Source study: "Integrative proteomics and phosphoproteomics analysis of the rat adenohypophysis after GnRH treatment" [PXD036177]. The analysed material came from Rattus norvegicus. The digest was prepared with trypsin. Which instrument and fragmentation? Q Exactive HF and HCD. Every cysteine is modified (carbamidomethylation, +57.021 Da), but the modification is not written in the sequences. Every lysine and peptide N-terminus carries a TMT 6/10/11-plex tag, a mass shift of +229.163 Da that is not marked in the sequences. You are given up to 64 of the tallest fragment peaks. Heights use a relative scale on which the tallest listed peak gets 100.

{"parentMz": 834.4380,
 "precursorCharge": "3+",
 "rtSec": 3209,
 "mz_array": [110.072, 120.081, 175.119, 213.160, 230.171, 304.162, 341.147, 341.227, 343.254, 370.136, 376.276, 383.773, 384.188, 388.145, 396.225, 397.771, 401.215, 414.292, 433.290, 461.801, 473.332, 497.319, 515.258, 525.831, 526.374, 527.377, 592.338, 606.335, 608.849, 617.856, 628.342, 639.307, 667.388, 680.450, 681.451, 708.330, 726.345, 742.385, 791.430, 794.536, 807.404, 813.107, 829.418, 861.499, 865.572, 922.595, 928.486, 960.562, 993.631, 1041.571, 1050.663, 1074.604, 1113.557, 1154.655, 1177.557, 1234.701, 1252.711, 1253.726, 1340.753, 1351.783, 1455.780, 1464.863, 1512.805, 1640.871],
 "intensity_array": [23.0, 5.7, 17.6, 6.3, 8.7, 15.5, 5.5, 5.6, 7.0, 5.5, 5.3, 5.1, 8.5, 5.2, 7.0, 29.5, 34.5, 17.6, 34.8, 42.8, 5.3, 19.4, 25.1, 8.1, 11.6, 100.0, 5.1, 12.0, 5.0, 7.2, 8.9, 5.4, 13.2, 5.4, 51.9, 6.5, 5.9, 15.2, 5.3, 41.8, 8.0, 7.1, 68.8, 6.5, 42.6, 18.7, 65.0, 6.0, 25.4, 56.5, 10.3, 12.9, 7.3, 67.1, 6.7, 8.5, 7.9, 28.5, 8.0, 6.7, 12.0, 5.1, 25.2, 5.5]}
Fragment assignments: immonium H 110.072 | immonium F 120.081 | y1 175.119 | whole tag 230.171 | y2 304.162 | b1 343.254 | b8++ 606.335 | b11++ 791.430 | parent-CH4SO+++ 813.107 | b5 861.499 | b6 960.562 | b7 1074.604 | y9-CH4SO 1113.557 | y9 1177.557
Top hit: LLEEFVNHIQELQIM(ox)DER
Match probability: 0.90
Explained intensity: 12%
Bond coverage: 9 of 17
Source protein: Exocyst complex component 5 (Exoc5, P97878)
Residues: 42-59
Order taken from the database: L2-F5, Q10-E11, L12-D16